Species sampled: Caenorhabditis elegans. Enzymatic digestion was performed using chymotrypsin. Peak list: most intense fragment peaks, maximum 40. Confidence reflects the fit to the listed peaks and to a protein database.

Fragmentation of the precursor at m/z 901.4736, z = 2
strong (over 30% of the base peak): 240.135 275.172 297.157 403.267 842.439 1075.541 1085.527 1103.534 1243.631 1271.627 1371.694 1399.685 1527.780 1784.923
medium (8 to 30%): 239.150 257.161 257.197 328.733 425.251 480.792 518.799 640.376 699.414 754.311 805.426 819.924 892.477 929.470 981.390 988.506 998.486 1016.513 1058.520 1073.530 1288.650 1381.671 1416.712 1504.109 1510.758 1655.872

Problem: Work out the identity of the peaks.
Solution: y2 +KQ at 275.172, y3 +K at 403.267, y6 +PAQ at 699.414, y10 at 1075.541, b5 at 640.376, b7 +SD at 842.439, b8 +S at 929.470, b10 +SS at 1103.534, b12 +PA at 1271.627, b13 +Q at 1399.685, b14 +K at 1527.780, b15 +K at 1655.872, y2-18 at 257.161, y10-17 at 1058.520, b9-18 at 998.486, b10-18 at 1085.527, b13-18 at 1381.671, b14-17 at 1510.758, b15-17(2+) at 819.924, a12 at 1243.631, a13 at 1371.694, prec-18(2+) at 892.477, internal KK at 257.197, internal PAQ at 297.157, internal PAQK at 425.251

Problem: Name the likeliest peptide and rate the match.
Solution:
1. RQELLSDSSSPAQKKQ | near certain